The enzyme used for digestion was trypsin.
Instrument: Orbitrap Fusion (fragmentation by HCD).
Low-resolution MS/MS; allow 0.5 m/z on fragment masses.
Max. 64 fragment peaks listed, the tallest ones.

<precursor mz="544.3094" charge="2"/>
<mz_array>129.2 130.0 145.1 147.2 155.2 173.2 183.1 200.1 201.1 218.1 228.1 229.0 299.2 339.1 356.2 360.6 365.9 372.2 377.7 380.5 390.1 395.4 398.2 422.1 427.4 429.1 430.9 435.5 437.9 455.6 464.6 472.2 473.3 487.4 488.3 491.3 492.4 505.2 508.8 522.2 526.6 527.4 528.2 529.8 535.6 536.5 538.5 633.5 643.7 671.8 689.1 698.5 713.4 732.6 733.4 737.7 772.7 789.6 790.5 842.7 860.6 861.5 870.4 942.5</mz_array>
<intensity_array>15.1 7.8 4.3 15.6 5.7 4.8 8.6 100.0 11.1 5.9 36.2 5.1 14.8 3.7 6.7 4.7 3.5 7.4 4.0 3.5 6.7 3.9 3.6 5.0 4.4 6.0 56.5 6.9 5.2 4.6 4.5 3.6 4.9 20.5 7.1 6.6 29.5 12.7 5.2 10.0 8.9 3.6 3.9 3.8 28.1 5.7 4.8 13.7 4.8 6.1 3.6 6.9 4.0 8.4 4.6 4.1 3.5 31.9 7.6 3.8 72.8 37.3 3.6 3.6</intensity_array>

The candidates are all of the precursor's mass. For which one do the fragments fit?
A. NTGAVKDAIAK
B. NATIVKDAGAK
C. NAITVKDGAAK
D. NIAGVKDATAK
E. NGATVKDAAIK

It's D: NIAGVKDATAK. b and y ions matched: 5 for A, 6 for B, 9 for C, 18 for D and 2 for E.

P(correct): 0.99
Fragment matches: 129.2 -> y1-H2O | 147.2 -> y1 | 200.1 -> a2 | 228.1 -> b2 | 299.2 -> b3 | 430.9 -> y9^2+ | 487.4 -> y5-H2O or y10^2+ | 505.2 -> y5 | 535.6 -> parent-H2O^2+ | 633.5 -> y6 | 698.5 -> b7 | 732.6 -> y7 | 733.4 -> y7 13C | 789.6 -> y8 | 790.5 -> y8 13C | 860.6 -> y9 | 861.5 -> y9 13C